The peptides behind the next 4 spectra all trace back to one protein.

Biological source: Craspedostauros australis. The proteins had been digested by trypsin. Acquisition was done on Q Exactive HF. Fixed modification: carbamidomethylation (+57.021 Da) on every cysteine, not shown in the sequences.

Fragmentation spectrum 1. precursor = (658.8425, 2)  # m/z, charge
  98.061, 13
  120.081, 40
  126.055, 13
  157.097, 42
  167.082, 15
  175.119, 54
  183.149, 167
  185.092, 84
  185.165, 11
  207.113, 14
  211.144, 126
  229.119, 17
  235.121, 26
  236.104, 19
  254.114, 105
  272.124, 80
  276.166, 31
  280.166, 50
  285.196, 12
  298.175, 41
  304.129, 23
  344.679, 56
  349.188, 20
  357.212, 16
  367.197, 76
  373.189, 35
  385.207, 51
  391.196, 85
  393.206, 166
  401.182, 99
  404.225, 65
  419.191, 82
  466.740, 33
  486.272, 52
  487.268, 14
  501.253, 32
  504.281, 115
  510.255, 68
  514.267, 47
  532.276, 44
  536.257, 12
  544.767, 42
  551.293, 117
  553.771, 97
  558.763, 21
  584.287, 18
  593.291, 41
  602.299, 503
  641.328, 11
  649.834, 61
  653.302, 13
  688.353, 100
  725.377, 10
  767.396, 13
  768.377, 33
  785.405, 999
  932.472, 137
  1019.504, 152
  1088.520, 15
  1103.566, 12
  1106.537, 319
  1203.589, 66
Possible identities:
- LPSSFPHFQTR - very high
Ion assignments: 120.081 imm. F | 157.097 internal PS-CO | 167.082 internal PS-H2O | 175.119 y1 | 183.149 a2 | 185.092 internal PS | 211.144 b2 | 235.121 internal PH | 254.114 internal PSS-H2O | 272.124 internal PSS | 276.166 y2 | 280.166 b3-H2O | 298.175 b3 | 344.679 y5++ | 357.212 a4 | 367.197 b4-H2O | 385.207 b4 | 393.206 y6++ | 404.225 y3 | 419.191 internal PSSF | 466.740 y7++ | 501.253 y8-H2O++ | 504.281 a5 | 510.255 y8++ | 514.267 b5-H2O | 532.276 b5 | 544.767 y9-H2O++ | 551.293 y4 | 553.771 y9++ | 593.291 y10-H2O++ | 602.299 y10++ | 649.834 parent-H2O++ | 653.302 internal PSSFPH | 688.353 y5 | 767.396 y6-H2O | 768.377 y6-NH3 | 785.405 y6 | 932.472 y7 | 1019.504 y8 | 1088.520 y9-H2O | 1106.537 y9 | 1203.589 y10

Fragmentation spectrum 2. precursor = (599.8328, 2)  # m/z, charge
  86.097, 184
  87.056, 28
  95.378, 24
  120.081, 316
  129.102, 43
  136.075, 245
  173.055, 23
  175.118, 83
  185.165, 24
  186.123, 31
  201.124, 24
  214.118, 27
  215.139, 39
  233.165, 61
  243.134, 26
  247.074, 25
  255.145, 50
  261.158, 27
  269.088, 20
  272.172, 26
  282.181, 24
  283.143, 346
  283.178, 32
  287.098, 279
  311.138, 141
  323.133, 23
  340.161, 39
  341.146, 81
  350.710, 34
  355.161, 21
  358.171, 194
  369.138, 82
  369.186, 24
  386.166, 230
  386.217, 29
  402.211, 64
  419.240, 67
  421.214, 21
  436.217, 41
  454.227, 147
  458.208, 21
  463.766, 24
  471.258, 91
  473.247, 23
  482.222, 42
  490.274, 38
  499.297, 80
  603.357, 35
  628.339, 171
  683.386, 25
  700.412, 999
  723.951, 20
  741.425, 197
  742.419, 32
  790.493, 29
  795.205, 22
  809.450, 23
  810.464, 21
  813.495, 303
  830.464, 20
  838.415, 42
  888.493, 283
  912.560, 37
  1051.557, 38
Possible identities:
- DGNVLPLAPFR - very high
Ion assignments: 86.097 imm. L/I | 87.056 imm. N | 120.081 imm. F | 173.055 b2 | 175.118 y1 | 186.123 internal NV-CO | 214.118 internal NV | 269.088 b3-H2O | 282.181 internal PLA | 287.098 b3 | 350.710 y6++ | 358.171 a4 | 369.138 b4-NH3 | 386.166 b4 | 402.211 y3-NH3 | 419.240 y3 | 473.247 y4-NH3 | 482.222 b5-NH3 | 490.274 y4 | 603.357 y5 | 683.386 y6-NH3 | 700.412 y6 | 813.495 y7 | 912.560 y8

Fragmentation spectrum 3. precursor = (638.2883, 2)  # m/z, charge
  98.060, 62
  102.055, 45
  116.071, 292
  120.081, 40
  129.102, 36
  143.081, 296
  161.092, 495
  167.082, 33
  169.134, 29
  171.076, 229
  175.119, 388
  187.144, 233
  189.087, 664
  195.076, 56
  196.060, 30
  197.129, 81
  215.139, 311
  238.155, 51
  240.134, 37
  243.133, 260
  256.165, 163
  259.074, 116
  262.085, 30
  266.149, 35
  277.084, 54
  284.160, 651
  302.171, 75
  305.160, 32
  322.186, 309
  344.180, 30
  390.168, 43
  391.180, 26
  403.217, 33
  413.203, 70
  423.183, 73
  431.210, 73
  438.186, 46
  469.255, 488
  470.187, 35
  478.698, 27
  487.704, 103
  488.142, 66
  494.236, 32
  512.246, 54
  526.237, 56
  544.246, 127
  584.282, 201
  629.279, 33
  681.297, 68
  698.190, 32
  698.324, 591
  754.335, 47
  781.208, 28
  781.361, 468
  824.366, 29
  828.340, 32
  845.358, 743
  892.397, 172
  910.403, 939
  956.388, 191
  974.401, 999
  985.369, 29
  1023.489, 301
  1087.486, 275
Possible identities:
- STIEM(ox)NDFFR - very high
Ion assignments: 102.055 imm. E | 120.081 imm. F | 161.092 a2 | 171.076 b2-H2O | 175.119 y1 | 187.144 internal TI-CO | 189.087 b2 | 197.129 internal TI-H2O | 215.139 internal TI | 243.133 internal IE | 259.074 internal EM(ox)-H2O | 262.085 internal M(ox)N | 277.084 internal EM(ox) | 284.160 b3-H2O | 302.171 b3 | 305.160 y2-NH3 | 322.186 y2 | 344.180 internal TIE | 390.168 internal IEM(ox) | 403.217 a4 | 413.203 b4-H2O | 423.183 y6++ | 431.210 b4 | 469.255 y3 | 478.698 y7-H2O++ | 487.704 y7++ | 512.246 y8-CH4SO++ | 544.246 y8++ | 584.282 y4 | 629.279 parent-H2O++ | 681.297 y5-NH3 | 698.324 y5 | 781.361 y6-CH4SO | 828.340 y6-NH3 | 845.358 y6 | 910.403 y7-CH4SO | 956.388 y7-H2O | 974.401 y7 | 1023.489 y8-CH4SO | 1087.486 y8

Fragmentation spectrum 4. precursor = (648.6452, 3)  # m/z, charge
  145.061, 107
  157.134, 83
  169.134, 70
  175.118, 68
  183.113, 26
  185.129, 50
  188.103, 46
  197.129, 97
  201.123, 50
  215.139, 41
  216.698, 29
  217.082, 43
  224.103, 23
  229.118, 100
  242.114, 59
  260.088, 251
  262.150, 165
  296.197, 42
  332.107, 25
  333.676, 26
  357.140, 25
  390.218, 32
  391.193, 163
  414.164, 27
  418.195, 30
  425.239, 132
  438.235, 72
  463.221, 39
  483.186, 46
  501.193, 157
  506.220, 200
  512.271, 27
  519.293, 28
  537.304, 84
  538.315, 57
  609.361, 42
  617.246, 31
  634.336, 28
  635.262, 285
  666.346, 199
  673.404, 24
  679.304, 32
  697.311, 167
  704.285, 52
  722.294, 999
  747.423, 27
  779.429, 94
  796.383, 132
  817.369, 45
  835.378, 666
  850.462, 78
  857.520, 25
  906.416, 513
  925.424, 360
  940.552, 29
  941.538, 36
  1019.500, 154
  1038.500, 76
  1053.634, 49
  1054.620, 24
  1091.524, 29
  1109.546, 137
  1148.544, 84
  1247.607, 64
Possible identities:
- SGDPGSPVVEIAISEDESR - very high
Ion assignments: 145.061 b2 | 157.134 internal IA-CO | 169.134 internal PV-CO | 175.118 y1 | 183.113 internal IS-H2O | 185.129 internal IA | 197.129 internal PV | 201.123 internal IS | 217.082 internal SE | 224.103 internal PGS-H2O | 229.118 internal VE | 242.114 internal PGS | 260.088 b3 | 262.150 y2 | 296.197 internal PVV | 332.107 internal SED | 357.140 b4 | 391.193 y3 | 414.164 b5 | 418.195 y7++ | 425.239 internal PVVE | 438.235 internal PGSPV | 483.186 b6-H2O | 501.193 b6 | 506.220 y4 | 537.304 internal PGSPVV | 609.361 internal PVVEIA | 617.246 y5-H2O | 635.262 y5 | 679.304 b8-H2O | 697.311 b8 | 704.285 y6-H2O | 722.294 y6 | 796.383 b9 | 817.369 y7-H2O | 835.378 y7 | 906.416 y8 | 925.424 b10 | 1019.500 y9 | 1038.500 b11 | 1109.546 b12 | 1148.544 y10 | 1247.607 y11

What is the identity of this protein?
VWFD domain-containing protein (CAUS1442_LOCUS2812, A0A7R9WQ56).

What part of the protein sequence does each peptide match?
STIEMNDFFR (660-669), SGDPGSPVVEIAISEDESR (821-839), LPSSFPHFQTR (894-904), DGNVLPLAPFR (935-945).

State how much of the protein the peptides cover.
4% (51 of 1328 residues).